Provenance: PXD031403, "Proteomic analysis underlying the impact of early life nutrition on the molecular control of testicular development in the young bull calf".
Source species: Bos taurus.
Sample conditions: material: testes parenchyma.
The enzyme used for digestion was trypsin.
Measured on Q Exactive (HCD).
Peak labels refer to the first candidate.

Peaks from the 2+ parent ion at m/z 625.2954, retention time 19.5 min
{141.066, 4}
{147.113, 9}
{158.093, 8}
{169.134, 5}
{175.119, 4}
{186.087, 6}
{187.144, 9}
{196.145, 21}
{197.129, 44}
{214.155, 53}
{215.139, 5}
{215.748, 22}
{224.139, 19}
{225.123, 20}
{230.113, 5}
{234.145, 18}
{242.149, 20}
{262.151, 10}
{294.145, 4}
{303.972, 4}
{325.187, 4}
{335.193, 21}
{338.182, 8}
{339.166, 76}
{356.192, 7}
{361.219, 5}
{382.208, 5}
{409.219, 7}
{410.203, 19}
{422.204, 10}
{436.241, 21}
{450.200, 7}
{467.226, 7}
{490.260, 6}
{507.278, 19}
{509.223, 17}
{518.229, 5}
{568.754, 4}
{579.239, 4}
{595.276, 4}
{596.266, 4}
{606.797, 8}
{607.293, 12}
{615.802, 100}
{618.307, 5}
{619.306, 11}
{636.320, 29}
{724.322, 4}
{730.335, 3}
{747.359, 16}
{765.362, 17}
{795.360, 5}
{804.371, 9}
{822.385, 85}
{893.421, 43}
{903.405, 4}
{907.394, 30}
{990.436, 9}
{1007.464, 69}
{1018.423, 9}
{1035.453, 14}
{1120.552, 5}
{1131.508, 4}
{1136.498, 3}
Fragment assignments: {"y1": 147.11, "a2": 214.16, "b2-H2O": 224.14, "b2-NH3": 225.12, "y2": 234.15, "b2": 242.15, "y3": 335.19, "b3-H2O": 339.17, "b4-H2O": 410.20, "y4": 436.24, "b5-H2O": 467.23, "y5": 507.28, "b6-H2O": 596.27, "y6-H2O": 618.31, "y6": 636.32, "y7-H2O": 747.36, "y7": 765.36, "y8-H2O": 804.37, "y8": 822.39, "y9": 893.42, "y10-H2O": 990.44}
Best match: QLDAGEEATTSK, 90%
Monoisotopic mass: 1248.5834 Da
Mass error: -5.7 ppm
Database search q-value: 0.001
Source protein: procollagen-proline 4-dioxygenase (P4HA2, F1MJQ4)
Location: 206-217
Taxon: Bos taurus